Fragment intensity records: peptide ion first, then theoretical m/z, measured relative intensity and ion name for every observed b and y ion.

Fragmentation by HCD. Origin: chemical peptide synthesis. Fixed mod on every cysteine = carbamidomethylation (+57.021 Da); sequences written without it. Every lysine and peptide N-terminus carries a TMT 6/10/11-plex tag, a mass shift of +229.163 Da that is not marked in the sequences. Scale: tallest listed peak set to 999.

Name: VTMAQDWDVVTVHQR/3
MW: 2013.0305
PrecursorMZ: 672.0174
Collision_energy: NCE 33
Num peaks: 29
175.12 90 y1
220.62 80 y3++
270.16 30 y4++
303.18 150 y2
320.68 120 y5++
329.24 110 b1
370.21 130 y6++
419.75 80 y7++
430.29 140 b2
440.24 350 y3
477.26 20 y8++
539.30 250 y4
561.33 509 b3
570.30 40 y9++
627.81 10 y10++
632.36 579 b4
640.35 979 y5
739.42 889 y6
760.42 440 b5
838.49 390 y7
856.44 10 b13++
875.45 999 b6
953.52 480 y8
1061.53 40 b7
1139.60 90 y9
1176.56 400 b8
1254.62 80 y10
1275.62 100 b9
1374.69 20 b10

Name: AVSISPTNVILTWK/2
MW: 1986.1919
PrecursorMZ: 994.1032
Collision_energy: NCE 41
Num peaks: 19
301.21 839 b1
376.28 450 y1
400.28 629 b2
487.31 999 b3
562.36 410 y2
600.39 420 b4
663.40 370 y3
687.42 589 b5
776.49 250 y4
885.52 60 b7
889.57 120 y5
988.64 30 y6
999.57 220 b8
1098.64 140 b9
1102.68 20 y7
1211.72 60 b10
1300.78 40 y9
1324.80 20 b11
1387.81 20 y10

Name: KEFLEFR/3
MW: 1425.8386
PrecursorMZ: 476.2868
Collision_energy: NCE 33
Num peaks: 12
175.12 380 y1
294.22 60 b1++
322.19 999 y2
358.74 230 b2++
432.27 260 b3++
451.23 30 y3
488.82 300 b4++
553.34 909 b5++
564.31 30 y4
626.87 110 b6++
711.38 50 y5
840.43 30 y6

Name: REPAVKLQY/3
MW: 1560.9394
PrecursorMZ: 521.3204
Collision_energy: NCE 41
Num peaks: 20
182.08 310 y1
193.64 470 b1++
258.16 330 b2++
306.69 100 b3++
310.14 70 y2
342.21 280 b4++
386.27 500 b1
391.74 180 b5++
515.31 260 b2
570.37 999 b6++
612.37 350 b3
626.91 290 b7++
683.40 340 b4
690.94 70 b8++
780.48 450 y4
782.47 629 b5
879.55 160 y5
950.59 50 y6
1047.64 220 y7
1176.68 60 y8

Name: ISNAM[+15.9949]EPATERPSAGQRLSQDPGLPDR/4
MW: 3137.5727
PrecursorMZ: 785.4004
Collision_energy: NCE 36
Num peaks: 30
175.12 240 y1
327.68 10 y6++
343.25 70 b1
387.20 30 y3
430.29 20 b2
544.33 30 b3
557.30 10 y5
615.37 70 b4
617.33 30 y17+++
654.36 999 y6
660.34 30 y18+++
681.35 10 b17+++
691.36 40 y12++
723.37 20 b11++
750.05 190 y21+++
755.39 20 y14++
762.40 30 b5
793.07 30 y22+++
798.91 30 y15++
829.08 370 b21+++
847.43 90 y16++
880.44 20 b23+++
891.44 70 b6
897.44 40 y8
918.13 20 b24+++
932.78 20 y26+++
984.47 30 y9
988.83 50 b26+++
1097.56 30 y10
1124.58 10 y21++

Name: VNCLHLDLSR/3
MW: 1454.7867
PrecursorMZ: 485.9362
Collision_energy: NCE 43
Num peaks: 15
175.12 370 y1
262.15 90 y2
329.24 430 b1
370.71 70 y6++
375.24 739 y3
427.23 80 b5++
443.28 869 b2
490.26 400 y4
541.29 100 b7++
603.31 999 b3
716.40 260 b4
740.40 220 y6
853.49 40 y7
1013.52 10 y8
1127.56 10 y9

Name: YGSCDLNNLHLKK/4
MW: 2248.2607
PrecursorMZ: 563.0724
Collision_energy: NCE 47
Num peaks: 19
328.56 110 y4+++
367.27 440 y2++
376.28 490 y1
393.23 380 b1
423.81 769 y3++
450.26 480 b2
492.34 589 y4++
537.29 450 b3
548.88 100 y5++
605.91 60 y6++
662.93 30 y7++
697.32 150 b4
733.53 90 y2
812.34 999 b5
846.62 60 y3
925.43 90 b6
983.68 20 y4
1039.47 70 b7
1153.51 40 b8